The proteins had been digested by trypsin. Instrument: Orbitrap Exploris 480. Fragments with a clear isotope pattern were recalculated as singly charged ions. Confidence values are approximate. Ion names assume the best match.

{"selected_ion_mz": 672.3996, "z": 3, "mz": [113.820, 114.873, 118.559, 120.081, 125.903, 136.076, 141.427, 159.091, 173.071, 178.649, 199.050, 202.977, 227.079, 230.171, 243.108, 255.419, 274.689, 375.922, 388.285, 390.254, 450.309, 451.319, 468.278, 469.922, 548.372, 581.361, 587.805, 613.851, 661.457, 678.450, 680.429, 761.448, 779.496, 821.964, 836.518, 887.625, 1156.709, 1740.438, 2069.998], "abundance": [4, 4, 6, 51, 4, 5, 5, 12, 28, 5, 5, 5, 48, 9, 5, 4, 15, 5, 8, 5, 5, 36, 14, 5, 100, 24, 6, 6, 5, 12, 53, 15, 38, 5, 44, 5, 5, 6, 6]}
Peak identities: immonium F = 120.081, immonium Y = 136.076, internal-ANG = 243.108, y2 2+ = 274.689, y1 = 451.319, b1 = 468.278, y2 = 548.372, b2 = 581.361, y3 = 661.457, b3 = 680.429, b4 = 779.496, b5 = 836.518
Shortlist: {"[TMTpro]-YLVVGFANGEIPK[TMTpro]": "firm"}
Mass error: +1.1 ppm | Matched intensity: 62% | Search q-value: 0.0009 | Neutral mass: 2014.177 Da